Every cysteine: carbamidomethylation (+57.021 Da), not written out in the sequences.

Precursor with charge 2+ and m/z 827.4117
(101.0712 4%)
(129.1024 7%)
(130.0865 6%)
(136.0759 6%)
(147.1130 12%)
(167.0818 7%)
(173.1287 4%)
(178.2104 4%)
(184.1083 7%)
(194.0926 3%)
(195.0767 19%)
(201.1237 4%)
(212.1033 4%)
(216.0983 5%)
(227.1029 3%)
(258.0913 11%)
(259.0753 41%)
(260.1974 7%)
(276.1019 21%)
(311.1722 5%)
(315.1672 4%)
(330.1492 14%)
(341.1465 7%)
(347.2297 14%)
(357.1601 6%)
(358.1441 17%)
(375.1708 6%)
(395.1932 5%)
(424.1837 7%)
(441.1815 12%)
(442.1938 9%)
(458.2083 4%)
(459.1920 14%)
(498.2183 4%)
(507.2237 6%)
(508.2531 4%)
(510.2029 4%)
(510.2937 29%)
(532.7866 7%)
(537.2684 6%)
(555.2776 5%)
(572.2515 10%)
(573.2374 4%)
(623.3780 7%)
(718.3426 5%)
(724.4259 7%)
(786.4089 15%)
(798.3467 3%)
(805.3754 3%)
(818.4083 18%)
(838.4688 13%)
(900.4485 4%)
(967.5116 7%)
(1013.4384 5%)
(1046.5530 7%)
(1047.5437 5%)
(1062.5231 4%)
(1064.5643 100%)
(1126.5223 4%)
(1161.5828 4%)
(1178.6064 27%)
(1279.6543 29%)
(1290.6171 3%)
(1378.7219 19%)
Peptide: QM[Oxidation]VTNPENTIYSIK (confidence 99%)
PTMs: oxidation on M2 | Elemental formula: C71H116N18O25S | Precursor error: +0.5 ppm | Matched intensity: 80% | Residues the ladder does not order: Q1-M2
Matched peaks: 101.0712 [a1] | 129.1024 [y1-18] | 130.0865 [y1-17] | 136.0759 [immonium Y] | 147.1130 [y1] | 173.1287 [int(VT-28)] | 201.1237 [int(VT)] | 212.1033 [b2-64] | 216.0983 [int(TN)] | 227.1029 [int(PE)] | 258.0913 [b2-18] | 259.0753 [b2-17] | 260.1974 [y2] | 276.1019 [b2] | 311.1722 [b3-64] | 315.1672 [int(VTN)] | 341.1465 [int(NPE)] | 347.2297 [y3] | 357.1601 [b3-18] | 358.1441 [b3-17] | 375.1708 [b3] | 442.1938 [int(TNPE)] | 458.2083 [b4-18] | 459.1920 [b4-17] | 510.2937 [y4] | 532.7866 [y9^2] | 555.2776 [int(PENTI)] | 572.2515 [b5-18] | 573.2374 [b5-17] | 623.3780 [y5] | 718.3426 [int(PENTIY)] | 724.4259 [y6] | 798.3467 [b7-18] | 818.4083 [p-18^2] | 838.4688 [y7] | 967.5116 [y8] | 1013.4384 [b9-18] | 1046.5530 [y9-18] | 1047.5437 [y9-17] | 1064.5643 [y9] | 1126.5223 [b10-18] | 1161.5828 [y10-17] | 1178.6064 [y10] | 1279.6543 [y11] | 1378.7219 [y12]

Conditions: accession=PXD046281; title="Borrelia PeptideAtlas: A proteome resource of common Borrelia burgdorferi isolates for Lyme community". Sample source (organism): Borreliella burgdorferi. Experimental condition: run type: fraction series; strain: B31-5A4; extract: total proteome, high pH reversed-phase fractionation; fraction: fraction 2.